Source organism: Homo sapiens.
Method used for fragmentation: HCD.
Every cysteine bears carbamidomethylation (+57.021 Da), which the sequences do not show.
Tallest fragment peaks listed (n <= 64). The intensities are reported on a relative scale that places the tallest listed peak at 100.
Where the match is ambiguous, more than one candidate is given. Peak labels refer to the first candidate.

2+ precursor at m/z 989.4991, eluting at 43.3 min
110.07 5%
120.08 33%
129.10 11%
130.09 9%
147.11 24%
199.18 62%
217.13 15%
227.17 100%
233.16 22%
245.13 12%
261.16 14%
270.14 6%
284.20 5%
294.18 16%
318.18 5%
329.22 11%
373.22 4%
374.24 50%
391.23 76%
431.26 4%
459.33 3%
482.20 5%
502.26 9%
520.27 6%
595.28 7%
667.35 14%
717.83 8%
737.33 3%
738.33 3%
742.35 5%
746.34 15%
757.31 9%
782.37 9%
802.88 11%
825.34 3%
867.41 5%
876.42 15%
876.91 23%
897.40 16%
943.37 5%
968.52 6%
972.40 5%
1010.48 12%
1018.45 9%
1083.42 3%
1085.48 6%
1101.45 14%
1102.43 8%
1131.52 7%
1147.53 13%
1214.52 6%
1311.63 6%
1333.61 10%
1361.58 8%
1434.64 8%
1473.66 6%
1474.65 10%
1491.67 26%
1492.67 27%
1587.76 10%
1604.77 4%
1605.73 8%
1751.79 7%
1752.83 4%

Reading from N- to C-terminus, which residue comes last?
Lysine [K].

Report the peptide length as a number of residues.
Length: 17 residues.

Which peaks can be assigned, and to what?
- 227.17: b2
- 391.23: y3
- 199.18: a2
- 374.24: b3
- 120.08: imm(F)
- 1492.67: y13 M+1
- 1491.67: y13
- 147.11: y1
- 876.91: y15 2+ M+1
- 233.16: int. IF-CO
- 294.18: y2
- 897.40: y7
- 746.34: y13 2+
- 217.13: int. PF-CO
- 876.42: y15 2+
- 667.35: y5
- 261.16: int. IF
- 1147.53: y9
- 245.13: int. PF
- 1010.48: y8
- 129.10: y1-H2O
- 802.88: y14 2+
- 1474.65: y13-NH3
- 1587.76: b14
- 1333.61: y11
- 502.26: y4-H2O
- 782.37: y6
- 130.09: y1-NH3
- 717.83: y12 2+
- 1434.64: y12
- 968.52: b9
- 1473.66: y13-H2O
- 520.27: y4
- 867.41: y15-H2O 2+
- 110.07: imm(H)
- 318.18: int. FIG
- 431.26: int. IFIG
- 1604.77: y14
- 737.33: y13-H2O 2+

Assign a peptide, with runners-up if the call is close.
IIFIGTGEHIDDFEPFK - 0.99

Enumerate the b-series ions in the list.
b2, b3, b9 and b14.

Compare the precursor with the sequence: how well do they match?
With a calculated m/z of 989.5015, the error comes to -2.4 ppm.

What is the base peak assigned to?
The ion observed at m/z 227.17 is b2. It represents the first 2 residues (II), charge 1+.